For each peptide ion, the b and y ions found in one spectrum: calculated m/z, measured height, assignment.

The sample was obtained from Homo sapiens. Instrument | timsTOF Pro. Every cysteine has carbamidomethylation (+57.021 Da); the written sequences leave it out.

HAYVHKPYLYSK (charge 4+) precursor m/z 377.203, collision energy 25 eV
mz:209.103 int:38 "b2";
mz:234.145 int:32 "y2";
mz:337.181 int:18 "y5++";
mz:368.698 int:50 "b6++";
mz:372.167 int:100 "b3";
mz:397.208 int:15 "y3";
mz:417.224 int:32 "b7++";
mz:471.235 int:36 "b4";
mz:510.292 int:26 "y4";
mz:608.294 int:42 "b5"

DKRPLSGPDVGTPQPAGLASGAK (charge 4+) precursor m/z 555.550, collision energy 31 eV
mz:275.171 int:32 "y3";
mz:305.687 int:48 "b5++";
mz:362.203 int:54 "y4";
mz:400.230 int:22 "b3";
mz:433.241 int:5 "y5";
mz:483.754 int:30 "b9++";
mz:497.283 int:15 "b4";
mz:533.288 int:28 "b10++";
mz:546.325 int:24 "y6";
mz:561.799 int:77 "b11++";
mz:603.346 int:82 "y7";
mz:610.367 int:35 "b5";
mz:612.323 int:44 "b12++";
mz:660.849 int:51 "b13++";
mz:674.383 int:62 "y8";
mz:697.399 int:30 "b6";
mz:724.878 int:17 "b14++";
mz:754.421 int:16 "b7";
mz:771.436 int:100 "y9";
mz:966.500 int:40 "b9";
mz:996.547 int:24 "y11";
mz:1122.590 int:15 "b11"

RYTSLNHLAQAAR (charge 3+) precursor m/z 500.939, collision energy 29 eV
mz:246.156 int:10 "y2";
mz:311.171 int:9 "b5++";
mz:317.193 int:8 "y3";
mz:320.172 int:4 "b2";
mz:383.720 int:6 "y7++";
mz:421.219 int:5 "b3";
mz:436.722 int:22 "b7++";
mz:440.741 int:5 "y8++";
mz:445.252 int:9 "y4";
mz:493.264 int:5 "b8++";
mz:497.283 int:2 "y9++";
mz:508.251 int:15 "b4";
mz:516.289 int:100 "y5";
mz:528.783 int:3 "b9++";
mz:591.323 int:3 "y11++";
mz:592.812 int:5 "b10++";
mz:621.336 int:24 "b5";
mz:628.331 int:5 "b11++";
mz:629.373 int:48 "y6";
mz:663.849 int:4 "b12++";
mz:672.855 int:7 "y12++";
mz:735.378 int:52 "b6";
mz:766.432 int:12 "y7";
mz:872.437 int:7 "b7";
mz:880.475 int:9 "y8";
mz:993.559 int:4 "y9";
mz:1080.591 int:1 "y10";
mz:1181.639 int:2 "y11";
mz:1344.702 int:2 "y12"

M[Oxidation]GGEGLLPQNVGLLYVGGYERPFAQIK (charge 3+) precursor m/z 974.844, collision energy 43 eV
mz:260.197 int:14 "y2";
mz:262.086 int:44 "b3";
mz:391.128 int:47 "b4";
mz:430.261 int:24 "y7++";
mz:448.150 int:62 "b5";
mz:494.782 int:34 "y8++";
mz:561.234 int:46 "b6";
mz:633.336 int:44 "y11++";
mz:674.318 int:62 "b7";
mz:682.870 int:27 "y12++";
mz:703.414 int:30 "y6";
mz:764.401 int:41 "y13++";
mz:820.943 int:24 "y14++";
mz:899.429 int:11 "b9";
mz:905.996 int:27 "y16++";
mz:955.530 int:35 "y17++";
mz:988.557 int:18 "y8";
mz:1012.552 int:58 "y18++";
mz:1013.472 int:16 "b10";
mz:1076.581 int:17 "y19++";
mz:1125.108 int:100 "y20++";
mz:1181.650 int:34 "y21++";
mz:1208.642 int:5 "y10";
mz:1265.664 int:12 "y11";
mz:1266.702 int:27 "y23++";
mz:1282.646 int:5 "b13";
mz:1331.224 int:16 "y24++";
mz:1364.732 int:15 "y12";
mz:1388.710 int:20 "b26++"

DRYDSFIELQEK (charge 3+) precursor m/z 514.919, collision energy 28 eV
mz:272.135 int:36 "b2";
mz:276.155 int:31 "y2";
mz:380.216 int:31 "y6++";
mz:404.214 int:24 "y3";
mz:435.199 int:20 "b3";
mz:453.750 int:18 "y7++";
mz:497.266 int:16 "y8++";
mz:513.730 int:25 "b8++";
mz:517.298 int:36 "y4";
mz:550.226 int:45 "b4";
mz:634.301 int:15 "b10++";
mz:637.258 int:100 "b5";
mz:646.341 int:87 "y5";
mz:759.425 int:27 "y6";
mz:784.326 int:82 "b6";
mz:897.410 int:16 "b7";
mz:906.493 int:4 "y7";
mz:1026.453 int:4 "b8"